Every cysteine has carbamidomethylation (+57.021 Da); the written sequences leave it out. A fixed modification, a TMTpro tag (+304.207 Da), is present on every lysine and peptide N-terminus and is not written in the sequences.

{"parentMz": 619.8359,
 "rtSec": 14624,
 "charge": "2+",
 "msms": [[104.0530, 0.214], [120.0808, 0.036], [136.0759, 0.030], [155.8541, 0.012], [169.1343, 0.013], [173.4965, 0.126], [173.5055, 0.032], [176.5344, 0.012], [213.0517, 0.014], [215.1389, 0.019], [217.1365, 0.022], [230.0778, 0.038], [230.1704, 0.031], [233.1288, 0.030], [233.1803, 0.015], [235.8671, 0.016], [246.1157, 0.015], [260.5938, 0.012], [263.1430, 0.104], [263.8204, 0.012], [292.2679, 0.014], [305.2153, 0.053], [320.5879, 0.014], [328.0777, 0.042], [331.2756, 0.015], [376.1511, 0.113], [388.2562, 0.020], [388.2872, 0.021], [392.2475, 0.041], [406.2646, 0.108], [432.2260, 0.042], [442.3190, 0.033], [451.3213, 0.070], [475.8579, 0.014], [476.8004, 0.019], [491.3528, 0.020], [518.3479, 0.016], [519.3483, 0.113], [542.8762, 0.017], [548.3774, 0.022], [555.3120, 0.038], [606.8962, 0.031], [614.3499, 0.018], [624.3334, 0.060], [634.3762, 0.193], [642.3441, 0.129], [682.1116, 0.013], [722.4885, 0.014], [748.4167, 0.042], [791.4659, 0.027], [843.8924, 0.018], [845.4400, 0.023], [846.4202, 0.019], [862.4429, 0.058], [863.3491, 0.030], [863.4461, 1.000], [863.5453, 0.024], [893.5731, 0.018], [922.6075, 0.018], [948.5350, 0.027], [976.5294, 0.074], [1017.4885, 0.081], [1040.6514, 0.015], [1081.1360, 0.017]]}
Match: TLDNDIML (confident)
Error: +1.9 ppm
Bond coverage: 6 of 7
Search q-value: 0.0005
Neutral mass: 1237.657 Da
Termini: one end was not made by the enzyme
Explained peaks:
* 104.0530 = immonium M
* 230.0778 = DN internal
* 263.1430 = y2
* 305.2153 = intact tag
* 406.2646 = b1
* 491.3528 = a2
* 519.3483 = b2
* 634.3762 = b3
* 748.4167 = b4
* 845.4400 = b5-H2O
* 846.4202 = b5-NH3
* 863.4461 = b5
* 948.5350 = a6
* 976.5294 = b6

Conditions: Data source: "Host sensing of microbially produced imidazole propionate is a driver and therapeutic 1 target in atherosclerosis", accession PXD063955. The sample under study is from Mus musculus. Protein cleavage by trypsin. Fragment spectra were generated by HCD and measured on Orbitrap Fusion.